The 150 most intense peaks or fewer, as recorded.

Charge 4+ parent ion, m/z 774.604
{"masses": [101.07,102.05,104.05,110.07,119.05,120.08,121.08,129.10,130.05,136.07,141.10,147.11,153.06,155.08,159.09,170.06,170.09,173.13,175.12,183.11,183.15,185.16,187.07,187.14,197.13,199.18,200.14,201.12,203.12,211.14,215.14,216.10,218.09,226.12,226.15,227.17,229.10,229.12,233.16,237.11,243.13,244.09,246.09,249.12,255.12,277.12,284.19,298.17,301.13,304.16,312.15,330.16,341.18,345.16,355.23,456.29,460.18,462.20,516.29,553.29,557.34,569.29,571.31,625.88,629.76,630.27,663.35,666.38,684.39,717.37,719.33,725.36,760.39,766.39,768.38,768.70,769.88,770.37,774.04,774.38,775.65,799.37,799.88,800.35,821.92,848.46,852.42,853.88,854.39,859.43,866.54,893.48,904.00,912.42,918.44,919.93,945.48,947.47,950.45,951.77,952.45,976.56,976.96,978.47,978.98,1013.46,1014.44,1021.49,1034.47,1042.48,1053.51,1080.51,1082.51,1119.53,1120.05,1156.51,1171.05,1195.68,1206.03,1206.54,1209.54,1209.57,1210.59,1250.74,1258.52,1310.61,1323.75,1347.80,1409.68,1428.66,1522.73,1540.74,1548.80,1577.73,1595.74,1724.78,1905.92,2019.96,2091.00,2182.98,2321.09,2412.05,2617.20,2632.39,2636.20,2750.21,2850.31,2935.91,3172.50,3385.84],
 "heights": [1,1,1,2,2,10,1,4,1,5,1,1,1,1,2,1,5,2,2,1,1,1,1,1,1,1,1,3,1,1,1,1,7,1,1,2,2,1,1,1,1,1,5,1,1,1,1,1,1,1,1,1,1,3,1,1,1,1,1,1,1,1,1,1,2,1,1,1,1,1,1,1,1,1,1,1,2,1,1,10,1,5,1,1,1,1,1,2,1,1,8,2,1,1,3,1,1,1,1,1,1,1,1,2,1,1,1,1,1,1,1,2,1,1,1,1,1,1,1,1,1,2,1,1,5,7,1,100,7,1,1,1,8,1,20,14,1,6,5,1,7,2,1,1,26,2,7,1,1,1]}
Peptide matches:
  NMVDPKDIDDDLEGEVTEECGKFGAVNR: high, 99%
Modified residues: none | Molecular formula: C128H203N35O50S2 | Calculated monoisotopic mass: 3094.3859 Da | From protein: Poly(U)-binding-splicing factor PUF60 (PUF60, Q9UHX1) | Organism: Homo sapiens | Measured neutral mass: 3094.387 Da
What each peak is: 102.05 imm(E), 104.05 imm(M), 120.08 imm(F), 121.08 imm(F) 13C, 175.12 y1+, 218.09 a2+, 246.09 b2+, 312.15 VDP internal, 330.16 EVT internal, 341.18 DPK internal, 345.16 b3+, 460.18 b4+, 516.29 y5+, 569.29 PKDID internal, 629.76 b11++, 630.27 b11++ 13C, 663.35 y6+, 800.35 b7+, 848.46 y8+, 853.88 y16-H2O++, 1034.47 y19++, 1080.51 y10+, 1206.03 y22++, 1209.57 y11+, 1258.52 b11+, 1310.61 y12+, 1409.68 y13+, 1577.73 y15-H2O+, 1595.74 y15+, 1724.78 y16+, 2636.20 y24+, 2850.31 y26+

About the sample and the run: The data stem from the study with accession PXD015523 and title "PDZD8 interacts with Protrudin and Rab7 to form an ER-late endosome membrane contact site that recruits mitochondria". Taxon: Homo sapiens. Experimental condition: strain: HCT116; material: cells; treatment: DSP crosslinking; extract: immunoprecipitation, on-bead tryptic digest. For digestion, trypsin was used. Run on Q Exactive Plus. Charge deconvolution was applied to those fragments whose charge was readable.